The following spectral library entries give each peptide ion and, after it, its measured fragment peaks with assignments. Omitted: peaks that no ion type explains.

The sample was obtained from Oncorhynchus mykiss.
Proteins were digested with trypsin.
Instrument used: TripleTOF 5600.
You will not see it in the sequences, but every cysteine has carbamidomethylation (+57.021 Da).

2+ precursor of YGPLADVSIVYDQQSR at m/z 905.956
397.210	15	int PLAD
431.223	14	b4
502.261	22	b5
518.271	75	y4
599.292	14	b6-H2O
633.298	22	y5
796.374	22	y6
803.403	14	b8
895.412	26	y7
1095.535	100	y9
1194.614	52	y10
1291.640	14	y11-H2O
1309.655	65	y11
1380.659	58	y12
Match confidence: 99%

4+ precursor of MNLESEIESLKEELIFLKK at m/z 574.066
215.140	23	int LE-CO
228.136	19	int NL
229.061	17	b2-NH3
242.187	10	int LK
243.133	38	int LE
246.091	94	b2
275.208	38	y2
312.156	12	int LES-H2O
328.115	13	int ESE-H2O
330.168	22	int LES
346.124	14	int ESE
357.177	14	int NLE
359.179	27	b3
388.291	38	y3
471.193	13	b4-NH3
488.214	15	b4
500.267	15	int LKEE
535.359	96	y4
630.896	10	y10^2
648.444	36	y5
729.928	24	y12-H2O^2
761.522	28	y6
890.571	21	y7
903.515	100	y15^2
1019.606	53	y8
1147.117	23	parent^2
1347.826	48	y11
1476.866	76	y12
1589.961	34	y13
1718.983	13	y14
1806.019	21	y15
1917.035	17	y16-H2O
1935.069	47	y16
2048.126	23	y17
Match confidence: 99%